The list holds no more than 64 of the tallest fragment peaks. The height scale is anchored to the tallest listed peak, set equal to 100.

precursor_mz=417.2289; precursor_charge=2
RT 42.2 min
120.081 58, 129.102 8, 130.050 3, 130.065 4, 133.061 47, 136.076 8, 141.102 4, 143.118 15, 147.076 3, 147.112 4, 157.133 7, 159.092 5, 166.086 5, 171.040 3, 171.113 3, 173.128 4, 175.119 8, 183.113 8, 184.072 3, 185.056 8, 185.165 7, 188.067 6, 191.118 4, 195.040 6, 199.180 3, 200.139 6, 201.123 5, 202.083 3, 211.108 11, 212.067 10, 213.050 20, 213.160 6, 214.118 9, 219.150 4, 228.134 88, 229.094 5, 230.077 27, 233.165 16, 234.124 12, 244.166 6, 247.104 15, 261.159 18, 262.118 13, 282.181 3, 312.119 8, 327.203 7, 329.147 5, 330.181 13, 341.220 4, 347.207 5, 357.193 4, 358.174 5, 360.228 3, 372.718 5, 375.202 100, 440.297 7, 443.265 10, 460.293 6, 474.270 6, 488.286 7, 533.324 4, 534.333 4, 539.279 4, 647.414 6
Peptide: INFLVNN
Confidence: good
Modifications: none | Theoretical neutral mass: 832.4443 Da | Share of listed intensity explained: 67% | Backbone bonds with an ion: 5 of 6 | Protein match: Peroxisomal trans-2-enoyl-CoA reductase (Pecr, Q99MZ7) | Protein's organism: Mus musculus | Neutral mass: 832.443 Da | Termini: one end was not made by the enzyme | Order taken from the database: I1-N2
Annotated peaks: 120.081 (F immonium); 133.061 (y1); 185.165 (internal LV-CO); 200.139 (a2); 211.108 (b2-NH3); 213.160 (internal LV); 214.118 (internal VN); 228.134 (b2); 229.094 (y2-H2O); 230.077 (y2-NH3); 233.165 (internal FL-CO); 234.124 (internal NF-CO); 247.104 (y2); 261.159 (internal FL); 262.118 (internal NF); 327.203 (internal LVN); 329.147 (y3-NH3); 347.207 (a3); 357.193 (b3-H2O); 358.174 (b3-NH3); 360.228 (internal FLV); 375.202 (b3); 460.293 (a4); 474.270 (internal NFLV); 488.286 (b4)

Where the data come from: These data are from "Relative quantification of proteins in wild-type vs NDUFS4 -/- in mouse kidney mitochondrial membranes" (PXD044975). Origin (species): Mus musculus. Sample conditions: material: kidney mitochondrial membranes; genotype: wild type; health: healthy; time: age 4-5 weeks. Protease for the digest: trypsin. Instrument: Q Exactive HF; fragmentation: HCD.